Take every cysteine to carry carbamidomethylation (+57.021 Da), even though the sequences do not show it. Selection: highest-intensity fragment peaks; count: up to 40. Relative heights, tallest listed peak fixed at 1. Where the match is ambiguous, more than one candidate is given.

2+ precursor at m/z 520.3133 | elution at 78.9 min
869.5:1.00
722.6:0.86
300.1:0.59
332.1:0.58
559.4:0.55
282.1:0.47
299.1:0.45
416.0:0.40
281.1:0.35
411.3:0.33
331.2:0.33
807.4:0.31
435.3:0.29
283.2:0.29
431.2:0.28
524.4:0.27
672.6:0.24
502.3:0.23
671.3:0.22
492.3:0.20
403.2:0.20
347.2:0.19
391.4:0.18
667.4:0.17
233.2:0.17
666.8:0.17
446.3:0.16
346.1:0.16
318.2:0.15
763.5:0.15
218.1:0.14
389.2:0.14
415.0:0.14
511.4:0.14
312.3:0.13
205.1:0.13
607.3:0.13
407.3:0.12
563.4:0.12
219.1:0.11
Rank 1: GLFYLVTVK [99%]
Molecular formula: C52H82N10O12; Monoisotopic mass: 1038.6114 Da; Explained intensity: 35%; Measured neutral mass: 1038.612 Da; Residues whose order the peaks leave open: G1-L2, T7-K9
Ion assignments: 300.1 b3-H2O, 318.2 b3, 347.2 y3, 435.3 y7^2, 446.3 y4, 511.4 parent-H2O^2, 559.4 y5, 722.6 y6, 869.5 y7

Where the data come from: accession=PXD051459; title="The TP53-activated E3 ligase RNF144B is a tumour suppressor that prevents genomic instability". Origin (species): Mus musculus. Recorded for this sample: material: oncogene-expressing (E1A, HRas G12V) mouse embryonic fibroblasts; genotype: control shRNA (Renilla); medium: DMEM with 10% FBS. The protease here was trypsin. MS instrument: Orbitrap Eclipse | fragmentation: HCD. Expect fragment mass errors of up to 0.5 m/z.